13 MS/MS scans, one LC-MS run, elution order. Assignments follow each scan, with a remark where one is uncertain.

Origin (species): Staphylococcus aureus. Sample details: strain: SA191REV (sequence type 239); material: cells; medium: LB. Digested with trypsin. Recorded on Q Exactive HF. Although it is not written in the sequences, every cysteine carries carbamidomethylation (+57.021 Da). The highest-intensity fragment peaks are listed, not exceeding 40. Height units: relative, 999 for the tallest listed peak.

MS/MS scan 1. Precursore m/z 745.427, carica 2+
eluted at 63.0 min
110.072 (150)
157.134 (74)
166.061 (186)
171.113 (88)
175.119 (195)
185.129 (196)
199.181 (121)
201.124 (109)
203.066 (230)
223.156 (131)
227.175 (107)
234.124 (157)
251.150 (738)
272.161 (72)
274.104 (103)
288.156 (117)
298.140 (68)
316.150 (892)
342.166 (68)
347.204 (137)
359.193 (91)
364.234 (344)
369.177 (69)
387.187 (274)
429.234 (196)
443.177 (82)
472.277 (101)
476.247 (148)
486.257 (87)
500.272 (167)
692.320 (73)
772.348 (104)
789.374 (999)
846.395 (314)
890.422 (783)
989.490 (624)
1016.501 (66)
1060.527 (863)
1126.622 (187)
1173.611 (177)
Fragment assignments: 1126.622 [y11], 251.150 [b2], 364.234 [b3], 223.156 [a2], 110.072 [imm H]
Best candidate: IHLPVQSGNNAVLK
Confidence: 40%
Also possible: something unlisted, 60%

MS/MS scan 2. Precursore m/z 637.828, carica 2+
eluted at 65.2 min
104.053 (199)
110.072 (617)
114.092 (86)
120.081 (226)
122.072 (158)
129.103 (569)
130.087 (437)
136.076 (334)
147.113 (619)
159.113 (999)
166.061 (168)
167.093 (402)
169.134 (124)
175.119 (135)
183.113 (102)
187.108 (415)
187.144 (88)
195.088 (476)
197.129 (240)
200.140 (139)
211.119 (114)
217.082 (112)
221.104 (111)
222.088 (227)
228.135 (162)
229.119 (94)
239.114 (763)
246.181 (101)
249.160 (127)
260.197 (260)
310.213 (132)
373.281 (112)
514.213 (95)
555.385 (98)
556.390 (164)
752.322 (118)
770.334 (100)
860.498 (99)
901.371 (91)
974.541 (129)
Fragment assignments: 147.113 [y1], 260.197 [y2], 373.281 [y3], 239.114 [b2], 770.334 [b7], 901.371 [b8], 129.103 [y1-H2O], 130.087 [y1-NH3], 221.104 [b2-H2O], 752.322 [b7-H2O], 211.119 [a2], 104.053 [imm M], 110.072 [imm H]
Best candidate: THSDIDTMLLK with an M+1 precursor
Confidence: 99%
Calculated monoisotopic mass: 1272.6384 Da | Matched intensity: 42% | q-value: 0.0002 | Stretches of unproven order: T1-H2, S3-T7

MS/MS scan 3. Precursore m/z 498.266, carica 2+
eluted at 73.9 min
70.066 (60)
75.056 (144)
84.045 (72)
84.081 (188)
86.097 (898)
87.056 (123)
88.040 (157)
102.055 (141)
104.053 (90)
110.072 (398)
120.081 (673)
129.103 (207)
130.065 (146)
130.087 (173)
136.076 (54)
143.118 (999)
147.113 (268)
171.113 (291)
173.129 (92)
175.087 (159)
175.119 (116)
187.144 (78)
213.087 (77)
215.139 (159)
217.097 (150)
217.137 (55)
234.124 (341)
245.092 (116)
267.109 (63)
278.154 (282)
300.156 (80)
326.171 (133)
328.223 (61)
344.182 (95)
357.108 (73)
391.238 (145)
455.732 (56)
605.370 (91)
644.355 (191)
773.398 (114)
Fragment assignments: 147.113 [y1], 278.154 [y2], 391.238 [y3], 605.370 [y5], 129.103 [y1-H2O], 130.087 [y1-NH3], 245.092 [b2-NH3], 87.056 [a1], 234.124 [a2], 187.144 [int. TI-CO], 215.139 [int. TI], 326.171 [int. ETI-H2O], 328.223 [int. TII], 344.182 [int. ETI], 84.045 [imm E-H2O], 84.081 [imm K-NH3], 86.097 [imm L/I], 102.055 [imm E], 104.053 [imm M], 120.081 [imm F]
Best candidate: NFETIIMK
Confidence: 98%
Calculated monoisotopic mass: 994.5158 Da | Matched intensity: 55% | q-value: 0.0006 | Peptide ends: one end was not made by the enzyme | Stretches of unproven order: N1-E3, T4-I5

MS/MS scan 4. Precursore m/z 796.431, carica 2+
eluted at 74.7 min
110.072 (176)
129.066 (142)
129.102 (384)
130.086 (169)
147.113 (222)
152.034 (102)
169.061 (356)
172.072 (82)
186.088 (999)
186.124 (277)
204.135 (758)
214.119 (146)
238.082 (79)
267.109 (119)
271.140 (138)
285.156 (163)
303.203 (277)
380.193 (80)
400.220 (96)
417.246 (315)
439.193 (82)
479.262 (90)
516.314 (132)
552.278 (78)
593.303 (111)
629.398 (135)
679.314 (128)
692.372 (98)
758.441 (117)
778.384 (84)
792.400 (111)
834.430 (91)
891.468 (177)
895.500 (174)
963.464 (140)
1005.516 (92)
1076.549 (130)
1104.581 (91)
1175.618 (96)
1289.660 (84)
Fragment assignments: 147.113 [y1], 204.135 [y2], 303.203 [y3], 417.246 [y4], 516.314 [y5], 629.398 [y6], 758.441 [y7], 895.500 [y8], 186.088 [b2], 285.156 [b3], 963.464 [b9], 1076.549 [b10], 1175.618 [b11], 1289.660 [b12], 129.102 [y1-H2O], 130.086 [y1-NH3], 186.124 [y2-H2O], 400.220 [y4-NH3], 169.061 [b2-NH3], 439.193 [b5-NH3], 552.278 [b6-NH3], 172.072 [int. GN], 214.119 [int. VN], 267.109 [int. HE], 271.140 [int. VGN], 380.193 [int. HEL], 479.262 [int. HELV], 110.072 [imm H]
Best candidate: GQVGNLQHELVNVGK
Confidence: 99%
Calculated monoisotopic mass: 1590.8478 Da | Matched intensity: 82% | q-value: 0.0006 | Peptide ends: one end was not made by the enzyme | Stretches of unproven order: G1-Q2, G4-Q7

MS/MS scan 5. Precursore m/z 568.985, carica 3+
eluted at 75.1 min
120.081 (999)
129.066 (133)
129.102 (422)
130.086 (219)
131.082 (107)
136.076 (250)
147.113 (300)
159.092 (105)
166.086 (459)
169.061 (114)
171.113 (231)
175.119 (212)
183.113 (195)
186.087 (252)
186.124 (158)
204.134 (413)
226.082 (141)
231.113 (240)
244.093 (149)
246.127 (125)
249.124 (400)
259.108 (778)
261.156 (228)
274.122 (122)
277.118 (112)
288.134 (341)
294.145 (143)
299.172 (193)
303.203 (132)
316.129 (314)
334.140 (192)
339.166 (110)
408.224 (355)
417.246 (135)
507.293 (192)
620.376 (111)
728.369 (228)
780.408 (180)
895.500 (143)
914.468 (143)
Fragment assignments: 147.113 [y1], 204.134 [y2], 303.203 [y3], 417.246 [y4], 895.500 [y8], 171.113 [b2], 299.172 [b3], 129.102 [y1-H2O], 130.086 [y1-NH3], 186.124 [y2-H2O]
Best candidate: IGQVGNLQHELVNVGK
Confidence: 90%
Calculated monoisotopic mass: 1703.9319 Da | Matched intensity: 24% | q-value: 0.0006 | Peptide ends: one end was not made by the enzyme | Stretches of unproven order: I1-G2, V4-Q8, H9-V12

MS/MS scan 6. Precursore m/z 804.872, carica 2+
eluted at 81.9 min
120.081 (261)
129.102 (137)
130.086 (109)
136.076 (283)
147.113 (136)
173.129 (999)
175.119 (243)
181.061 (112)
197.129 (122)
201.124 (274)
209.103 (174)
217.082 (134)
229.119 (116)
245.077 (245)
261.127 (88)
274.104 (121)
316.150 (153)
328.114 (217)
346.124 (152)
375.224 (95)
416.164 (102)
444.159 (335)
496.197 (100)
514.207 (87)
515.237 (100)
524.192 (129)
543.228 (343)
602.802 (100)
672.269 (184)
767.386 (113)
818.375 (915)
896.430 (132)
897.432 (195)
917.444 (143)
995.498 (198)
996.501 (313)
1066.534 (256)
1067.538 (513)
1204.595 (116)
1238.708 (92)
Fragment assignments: 175.119 [y1], 767.386 [y6], 896.430 [y7], 995.498 [y8], 1066.534 [y9], 217.082 [b2], 274.104 [b3], 524.192 [b5-H2O], 120.081 [imm F], 897.432 [y7+i], 996.501 [y8+i], 1067.538 [y9+i]
Best candidate: ESGMHAVENFIMSR with an M+1 precursor
Confidence: 99%
Calculated monoisotopic mass: 1606.7232 Da | Matched intensity: 30% | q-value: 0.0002 | Stretches of unproven order: E1-S2, M4-H5, N9-S13

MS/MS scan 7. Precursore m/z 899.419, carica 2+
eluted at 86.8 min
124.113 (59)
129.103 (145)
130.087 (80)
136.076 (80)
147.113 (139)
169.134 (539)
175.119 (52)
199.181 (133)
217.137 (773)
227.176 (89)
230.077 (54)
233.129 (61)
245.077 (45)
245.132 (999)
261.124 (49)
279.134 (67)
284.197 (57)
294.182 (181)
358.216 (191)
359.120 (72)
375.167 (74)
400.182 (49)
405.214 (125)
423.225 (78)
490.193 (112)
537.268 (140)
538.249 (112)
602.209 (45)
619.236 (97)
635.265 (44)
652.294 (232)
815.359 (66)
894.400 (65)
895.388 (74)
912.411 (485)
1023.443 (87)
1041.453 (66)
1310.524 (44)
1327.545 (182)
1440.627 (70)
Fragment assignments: 147.113 [y1], 294.182 [y2], 423.225 [y3], 537.268 [y4], 652.294 [y5], 815.359 [y6], 912.411 [y7], 1041.453 [y8], 1327.545 [y11], 1440.627 [y12], 245.132 [b2], 358.216 [b3], 129.103 [y1-H2O], 130.087 [y1-NH3], 405.214 [y3-H2O], 635.265 [y5-NH3], 894.400 [y7-H2O], 895.388 [y7-NH3], 1023.443 [y8-H2O], 1310.524 [y11-NH3], 217.137 [a2], 199.181 [int. IL-CO], 227.176 [int. IL], 230.077 [int. ND], 233.129 [int. PY-CO], 245.077 [int. DE], 261.124 [int. PY], 284.197 [int. ILG], 359.120 [int. NDE], 400.182 [int. LGND], 490.193 [int. PYN(deam)N], 619.236 [int. PYN(deam)NE], 136.076 [imm Y]
Best candidate: LMILGNDEPYN(deam)NEFK
Confidence: 55%
Also possible: LMILGNDEPYNN(deam)EFK, 45%
Localization is not certain.

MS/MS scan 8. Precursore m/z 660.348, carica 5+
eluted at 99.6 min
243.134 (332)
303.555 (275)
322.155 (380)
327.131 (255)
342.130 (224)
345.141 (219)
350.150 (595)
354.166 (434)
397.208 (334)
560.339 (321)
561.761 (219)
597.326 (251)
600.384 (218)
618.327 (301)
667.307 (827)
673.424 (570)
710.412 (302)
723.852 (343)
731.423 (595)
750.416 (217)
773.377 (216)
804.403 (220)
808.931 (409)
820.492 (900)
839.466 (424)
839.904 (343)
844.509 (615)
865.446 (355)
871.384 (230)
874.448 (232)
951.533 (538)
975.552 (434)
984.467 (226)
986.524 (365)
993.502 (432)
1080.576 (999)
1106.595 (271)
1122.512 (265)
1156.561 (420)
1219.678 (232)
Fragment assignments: 865.446 [y7], 993.502 [y8], 1106.595 [y9], 1219.678 [y10], 350.150 [b2], 1122.512 [b9], 561.761 [b9^2], 667.307 [b11^2], 723.852 [b12^2], 773.377 [b13^2], 322.155 [a2]
Best candidate: YWIAEHHNAPNLVSSATALLIQHTLEHTK with an M+3 precursor
Confidence: 90%
Calculated monoisotopic mass: 3293.6945 Da | Matched intensity: 27% | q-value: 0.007 | Stretches of unproven order: Y1-W2, I3-A9, P10-N11, S14-L19, H23-K29

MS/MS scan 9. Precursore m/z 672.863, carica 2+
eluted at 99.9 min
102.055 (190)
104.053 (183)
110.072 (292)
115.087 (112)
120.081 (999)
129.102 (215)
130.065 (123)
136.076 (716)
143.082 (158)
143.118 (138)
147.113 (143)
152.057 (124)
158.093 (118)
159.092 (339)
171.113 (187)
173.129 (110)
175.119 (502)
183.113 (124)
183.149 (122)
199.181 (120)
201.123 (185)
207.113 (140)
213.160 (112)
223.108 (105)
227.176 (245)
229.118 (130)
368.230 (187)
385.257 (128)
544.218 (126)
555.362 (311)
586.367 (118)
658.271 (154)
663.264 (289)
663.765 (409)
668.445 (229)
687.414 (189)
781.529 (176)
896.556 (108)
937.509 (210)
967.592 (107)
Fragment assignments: 175.119 [y1], 385.257 [y3], 555.362 [y5], 668.445 [y6], 781.529 [y7], 896.556 [y8], 967.592 [y9], 158.093 [y1-NH3], 368.230 [y3-NH3], 120.081 [imm F]
Best candidate: FN(deam)DADLIGLPLR
Confidence: 98%
Calculated monoisotopic mass: 1343.7085 Da | Matched intensity: 33% | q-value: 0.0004 | Stretches of unproven order: F1-D3, G8-L9, P10-L11

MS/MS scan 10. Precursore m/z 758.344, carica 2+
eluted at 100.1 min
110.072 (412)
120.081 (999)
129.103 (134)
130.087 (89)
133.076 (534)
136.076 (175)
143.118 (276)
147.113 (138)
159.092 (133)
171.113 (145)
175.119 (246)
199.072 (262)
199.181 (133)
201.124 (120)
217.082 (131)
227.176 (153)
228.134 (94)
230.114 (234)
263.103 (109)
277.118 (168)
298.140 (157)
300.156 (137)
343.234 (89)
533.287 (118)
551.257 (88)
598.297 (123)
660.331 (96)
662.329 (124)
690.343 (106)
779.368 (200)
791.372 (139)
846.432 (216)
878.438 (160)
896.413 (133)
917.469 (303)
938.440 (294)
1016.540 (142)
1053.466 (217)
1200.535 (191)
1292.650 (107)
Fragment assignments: 175.119 [y1], 533.287 [y4], 662.329 [y5], 791.372 [y6], 938.440 [y7], 1053.466 [y8], 1200.535 [y9], 217.082 [b2], 199.072 [b2-H2O], 298.140 [b3-H2O], 120.081 [imm F]
Best candidate: ESVFDFEEMINR
Confidence: 99%
Calculated monoisotopic mass: 1514.6711 Da | Matched intensity: 37% | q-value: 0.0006 | Peptide ends: one end was not made by the enzyme | Stretches of unproven order: E1-S2, M9-N11

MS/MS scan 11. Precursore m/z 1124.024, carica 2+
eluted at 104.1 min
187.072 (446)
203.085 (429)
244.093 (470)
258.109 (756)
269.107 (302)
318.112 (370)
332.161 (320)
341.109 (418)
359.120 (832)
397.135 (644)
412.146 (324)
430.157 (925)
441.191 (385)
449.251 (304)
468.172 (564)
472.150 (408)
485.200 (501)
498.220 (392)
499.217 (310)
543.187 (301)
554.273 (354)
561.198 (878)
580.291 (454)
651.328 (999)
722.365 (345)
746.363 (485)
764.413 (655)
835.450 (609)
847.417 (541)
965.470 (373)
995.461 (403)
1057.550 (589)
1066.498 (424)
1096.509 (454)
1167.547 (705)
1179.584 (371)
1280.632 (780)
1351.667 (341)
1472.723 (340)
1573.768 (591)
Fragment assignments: 746.363 [y7], 847.417 [y8], 1057.550 [y10], 1472.723 [y15], 1573.768 [y16], 244.093 [b3], 359.120 [b4], 430.157 [b5], 561.198 [b6], 341.109 [b4-H2O], 412.146 [b5-H2O], 543.187 [b6-H2O], 258.109 [int. ADA], 318.112 [int. DAM], 441.191 [int. THMA], 449.251 [int. PITH], 580.291 [int. PITHM], 651.328 [int. PITHMA]
Best candidate: GDADAMITGGTEAPITHMAIAGF
Confidence: 90%
Calculated monoisotopic mass: 2246.0348 Da | Matched intensity: 50% | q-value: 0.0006 | Peptide ends: one end was not made by the enzyme | Stretches of unproven order: G1-A3, G9-A13, P14-I15, H17-F23

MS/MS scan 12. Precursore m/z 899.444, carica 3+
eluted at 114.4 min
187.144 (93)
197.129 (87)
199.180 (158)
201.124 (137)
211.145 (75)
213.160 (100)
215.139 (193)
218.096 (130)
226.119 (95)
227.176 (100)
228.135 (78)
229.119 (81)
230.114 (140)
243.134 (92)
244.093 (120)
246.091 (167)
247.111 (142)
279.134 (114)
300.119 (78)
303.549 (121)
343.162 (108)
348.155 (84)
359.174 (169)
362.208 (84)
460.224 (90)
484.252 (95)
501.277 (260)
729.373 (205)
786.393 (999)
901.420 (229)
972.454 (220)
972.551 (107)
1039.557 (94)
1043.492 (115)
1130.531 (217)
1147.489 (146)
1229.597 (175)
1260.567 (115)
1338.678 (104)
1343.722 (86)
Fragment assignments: no ion series assigned
Best candidate: GGVIDDIKAQWGTLDEFKN(deam)EFANK
Confidence: 20%
Also possible: GGVIDDIKAQWGTLDEFKNEFAN(deam)K, 15%; GGVIDDIKAQ(deam)WGTLDEFKNEFANK, 5%; something unlisted, 60%

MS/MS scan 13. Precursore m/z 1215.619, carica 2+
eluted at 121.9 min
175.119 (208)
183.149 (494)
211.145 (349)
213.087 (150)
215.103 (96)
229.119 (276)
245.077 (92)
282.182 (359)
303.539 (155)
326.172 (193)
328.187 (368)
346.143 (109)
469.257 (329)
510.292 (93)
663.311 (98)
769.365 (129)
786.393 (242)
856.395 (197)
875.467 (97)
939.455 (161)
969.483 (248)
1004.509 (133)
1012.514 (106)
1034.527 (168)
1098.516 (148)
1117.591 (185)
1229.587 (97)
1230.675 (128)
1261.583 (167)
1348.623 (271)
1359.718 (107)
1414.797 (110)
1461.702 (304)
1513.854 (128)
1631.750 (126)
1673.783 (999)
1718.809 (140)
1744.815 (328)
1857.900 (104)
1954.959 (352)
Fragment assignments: 175.119 [y1], 469.257 [y3], 769.365 [y6], 856.395 [y7], 969.483 [y8], 1098.516 [y9], 1261.583 [y10], 1348.623 [y11], 1461.702 [y12], 1673.783 [y14], 1744.815 [y15], 1857.900 [y16], 1954.959 [y17], 229.119 [b2], 328.187 [b3], 183.149 [int. PI-CO], 211.145 [int. PI], 213.087 [int. PD], 215.103 [int. DV], 282.182 [int. PIA], 326.172 [int. PDI]
Best candidate: IDVFPIAPDISYEISANDFFR with an M+1 precursor
Confidence: 90%
Calculated monoisotopic mass: 2428.1951 Da | Matched intensity: 71% | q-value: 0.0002 | Stretches of unproven order: I1-D2, P8-D9, A16-D18